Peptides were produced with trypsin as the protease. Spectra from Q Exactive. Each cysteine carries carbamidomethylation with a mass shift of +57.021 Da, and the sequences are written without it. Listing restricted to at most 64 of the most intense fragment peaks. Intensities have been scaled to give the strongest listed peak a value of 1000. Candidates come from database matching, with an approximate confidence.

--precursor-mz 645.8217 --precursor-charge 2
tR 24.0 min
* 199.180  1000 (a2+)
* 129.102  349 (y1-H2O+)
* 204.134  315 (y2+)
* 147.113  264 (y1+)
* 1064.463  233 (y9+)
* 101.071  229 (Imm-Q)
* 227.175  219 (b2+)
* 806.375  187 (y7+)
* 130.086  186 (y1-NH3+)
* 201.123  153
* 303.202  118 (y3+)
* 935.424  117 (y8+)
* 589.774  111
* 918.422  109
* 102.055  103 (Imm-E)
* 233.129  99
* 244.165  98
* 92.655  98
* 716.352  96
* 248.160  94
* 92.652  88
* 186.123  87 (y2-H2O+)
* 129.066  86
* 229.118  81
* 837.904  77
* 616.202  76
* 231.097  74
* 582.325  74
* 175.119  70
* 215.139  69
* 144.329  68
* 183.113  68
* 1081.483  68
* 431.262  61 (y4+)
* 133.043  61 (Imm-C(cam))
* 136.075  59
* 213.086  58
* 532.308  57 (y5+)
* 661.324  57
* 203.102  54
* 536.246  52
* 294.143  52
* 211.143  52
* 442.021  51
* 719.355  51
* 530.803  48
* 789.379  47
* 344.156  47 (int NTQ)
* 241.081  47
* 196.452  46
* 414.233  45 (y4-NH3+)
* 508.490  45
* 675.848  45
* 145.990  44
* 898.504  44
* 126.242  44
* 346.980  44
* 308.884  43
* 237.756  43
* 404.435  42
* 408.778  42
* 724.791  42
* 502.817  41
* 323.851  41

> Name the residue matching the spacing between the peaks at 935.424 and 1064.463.
Peak-to-peak difference 129.039; matches glutamate (E), residue mass 129.043.

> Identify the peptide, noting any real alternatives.
IIEECNTQVGK (99%)

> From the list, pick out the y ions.
y1, y2, y3, y4, y5, y7, y8 and y9.

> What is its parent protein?
Rho guanine nucleotide exchange factor 15b (arhgef15b, A0A671VR00), residues 773 to 783.

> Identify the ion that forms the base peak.
m/z 199.180 is due to a2+, that is, the first 2 residues (II), charge 1+, minus CO.